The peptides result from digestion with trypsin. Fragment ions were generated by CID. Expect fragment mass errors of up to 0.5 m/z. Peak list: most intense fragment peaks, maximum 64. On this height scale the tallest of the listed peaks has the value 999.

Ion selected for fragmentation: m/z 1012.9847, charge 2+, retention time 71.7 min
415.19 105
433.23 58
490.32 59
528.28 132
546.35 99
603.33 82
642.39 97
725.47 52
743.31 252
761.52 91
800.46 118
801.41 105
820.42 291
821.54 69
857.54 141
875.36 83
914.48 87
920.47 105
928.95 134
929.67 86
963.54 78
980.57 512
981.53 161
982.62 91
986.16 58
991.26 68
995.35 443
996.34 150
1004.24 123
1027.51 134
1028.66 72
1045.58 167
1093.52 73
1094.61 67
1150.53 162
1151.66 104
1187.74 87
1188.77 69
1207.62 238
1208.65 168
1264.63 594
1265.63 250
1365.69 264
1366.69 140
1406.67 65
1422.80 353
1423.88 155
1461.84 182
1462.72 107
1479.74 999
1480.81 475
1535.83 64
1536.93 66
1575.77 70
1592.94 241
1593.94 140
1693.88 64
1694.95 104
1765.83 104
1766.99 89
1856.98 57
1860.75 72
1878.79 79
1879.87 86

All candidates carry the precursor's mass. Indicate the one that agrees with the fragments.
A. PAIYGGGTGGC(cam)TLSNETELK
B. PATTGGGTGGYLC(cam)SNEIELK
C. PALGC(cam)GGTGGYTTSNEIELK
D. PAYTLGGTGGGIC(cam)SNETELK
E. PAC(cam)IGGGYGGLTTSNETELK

Pick D, PAYTLGGTGGGIC(cam)SNETELK. Matched b and y ions stand at 9 for A, 5 for B, 5 for C, 24 for D and 8 for E.

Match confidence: confident
Matched peaks: b4-H2O at 415.19; b4 at 433.23; y4 at 490.32; b5-H2O at 528.28; b5 at 546.35; b6 at 603.33; b7-H2O at 642.39; b8-H2O at 743.31; b8 at 761.52; b9-H2O at 800.46; y7 at 820.42; y7 iso1 at 821.54; b10-H2O at 857.54; b10 at 875.36; b11-H2O at 914.48; y18++ at 928.95; y8-NH3 at 963.54; y8 at 980.57; y8 iso1 at 981.53; parent-H2O++ at 1004.24; b12-H2O at 1027.51; b12-H2O iso1 at 1028.66; b12 at 1045.58; y9 at 1093.52; y10 at 1150.53; y10 iso1 at 1151.66; y11 at 1207.62; y11 iso1 at 1208.65; y12 at 1264.63; y12 iso1 at 1265.63; y13 at 1365.69; y13 iso1 at 1366.69; b15 at 1406.67; y14 at 1422.80; y14 iso1 at 1423.88; y15 at 1479.74; y15 iso1 at 1480.81; b16 at 1535.83; b16 iso1 at 1536.93; y16-NH3 at 1575.77; y16 at 1592.94; y16 iso1 at 1593.94; y17 at 1693.88; b18 at 1765.83; b18 iso1 at 1766.99; y18 at 1856.98; b19 at 1878.79; b19 iso1 at 1879.87